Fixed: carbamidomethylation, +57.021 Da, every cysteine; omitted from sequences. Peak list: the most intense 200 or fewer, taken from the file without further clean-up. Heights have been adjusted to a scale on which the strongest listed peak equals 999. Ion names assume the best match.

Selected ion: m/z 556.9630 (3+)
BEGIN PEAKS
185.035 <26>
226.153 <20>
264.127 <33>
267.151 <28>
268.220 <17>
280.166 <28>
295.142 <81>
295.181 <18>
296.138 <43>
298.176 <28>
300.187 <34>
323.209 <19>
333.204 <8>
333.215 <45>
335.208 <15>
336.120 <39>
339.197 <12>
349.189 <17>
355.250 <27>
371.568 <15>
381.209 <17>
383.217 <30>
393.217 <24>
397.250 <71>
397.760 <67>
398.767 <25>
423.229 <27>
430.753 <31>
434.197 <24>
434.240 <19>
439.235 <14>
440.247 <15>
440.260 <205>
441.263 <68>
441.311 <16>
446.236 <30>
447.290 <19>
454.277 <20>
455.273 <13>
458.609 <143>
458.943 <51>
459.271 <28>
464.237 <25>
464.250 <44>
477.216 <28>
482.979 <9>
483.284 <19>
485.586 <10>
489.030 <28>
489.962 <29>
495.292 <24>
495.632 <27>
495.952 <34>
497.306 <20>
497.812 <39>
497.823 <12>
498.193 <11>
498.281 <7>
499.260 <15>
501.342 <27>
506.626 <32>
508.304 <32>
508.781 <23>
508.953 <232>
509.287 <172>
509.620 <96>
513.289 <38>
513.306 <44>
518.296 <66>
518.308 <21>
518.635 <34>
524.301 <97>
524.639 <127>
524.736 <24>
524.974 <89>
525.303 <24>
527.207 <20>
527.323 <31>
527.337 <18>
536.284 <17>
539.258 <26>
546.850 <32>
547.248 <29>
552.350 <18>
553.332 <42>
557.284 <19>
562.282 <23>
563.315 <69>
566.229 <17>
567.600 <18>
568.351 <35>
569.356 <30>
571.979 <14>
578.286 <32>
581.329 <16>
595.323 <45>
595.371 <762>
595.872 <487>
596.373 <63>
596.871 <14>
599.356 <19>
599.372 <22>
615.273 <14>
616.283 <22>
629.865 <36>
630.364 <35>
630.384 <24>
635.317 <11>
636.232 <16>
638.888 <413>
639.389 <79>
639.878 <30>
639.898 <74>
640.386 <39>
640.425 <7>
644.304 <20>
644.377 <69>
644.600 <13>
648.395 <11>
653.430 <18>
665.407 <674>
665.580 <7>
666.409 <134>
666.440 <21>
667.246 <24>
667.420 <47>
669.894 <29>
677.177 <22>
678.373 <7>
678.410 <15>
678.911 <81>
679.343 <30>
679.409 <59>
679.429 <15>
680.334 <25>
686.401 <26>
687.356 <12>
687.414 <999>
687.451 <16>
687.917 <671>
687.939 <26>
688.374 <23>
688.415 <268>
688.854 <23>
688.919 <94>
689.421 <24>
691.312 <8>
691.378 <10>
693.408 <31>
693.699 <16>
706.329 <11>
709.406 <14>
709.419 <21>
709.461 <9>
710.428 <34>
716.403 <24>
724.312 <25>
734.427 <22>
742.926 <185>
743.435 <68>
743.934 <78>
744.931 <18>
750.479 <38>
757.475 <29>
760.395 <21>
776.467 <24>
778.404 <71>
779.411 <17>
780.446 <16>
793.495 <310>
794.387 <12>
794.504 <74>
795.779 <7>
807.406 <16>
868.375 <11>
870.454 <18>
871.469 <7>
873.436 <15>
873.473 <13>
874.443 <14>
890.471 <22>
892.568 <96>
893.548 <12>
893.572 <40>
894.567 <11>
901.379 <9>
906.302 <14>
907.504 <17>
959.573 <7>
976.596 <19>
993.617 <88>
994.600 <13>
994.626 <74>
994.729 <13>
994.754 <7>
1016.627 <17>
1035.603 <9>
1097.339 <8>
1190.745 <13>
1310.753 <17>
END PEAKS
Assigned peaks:
- 440.260: y4
- 568.351: y5
- 665.407: y6
- 333.204: y6^2
- 793.495: y7
- 397.250: y7^2
- 892.568: y8
- 993.617: y9
- 497.306: y9^2
- 546.850: y10^2
- 595.371: y11^2
- 638.888: y12^2
- 687.414: y13^2
- 458.609: y13^3
- 423.229: y4-NH3
- 776.467: y7-NH3
- 976.596: y9-NH3
- 678.410: y13-H2O^2
- 742.926: y14-NH3^2
- 295.142: b3-H3PO4
- 578.286: b6-H3PO4
- 679.343: b7-H3PO4
- 778.404: b8-H3PO4
- 524.301: precursor-H3PO4^3
- 226.153: int. KP
- 280.166: int. PVT-H2O
- 298.176: int. PVT
- 323.209: int. PKP
- 381.209: int. PSPV
- 581.329: int. PSPVTV
- 441.263: y4+i
- 458.943: y13^3+i
- 524.639: precursor-H3PO4^3+i
- 524.974: precursor-H3PO4^3+2i
- 595.872: y11^2+i
- 596.373: y11^2+2i
- 596.871: y11^2+3i
- 639.389: y12^2+i
- 666.409: y6+i
- 687.917: y13^2+i
- 688.415: y13^2+2i
- 688.919: y13^2+3i
- 743.435: y14-NH3^2+i
- 743.934: y14-NH3^2+2i
- 779.411: b8-H3PO4+i
- 794.504: y7+i
- 893.572: y8+i
- 994.626: y9+i
Sequence: S(ph)QPSPVTVKPKPPAR 99%
Mods: phosphorylation on S1
Formula: C71H122N21O23P
Precursor error: -5.3 ppm
Explained intensity: 64%
Protein: Tetratricopeptide repeat protein 28 (TTC28, Q96AY4)
Measured neutral mass: 1667.867 Da
Order taken from the database: S1-Q2, P12-R15

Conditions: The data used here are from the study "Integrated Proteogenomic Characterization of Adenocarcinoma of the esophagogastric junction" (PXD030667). Sample origin: Homo sapiens. Digestion was done with trypsin. The mass spectrometer used for acquisition was autoflex.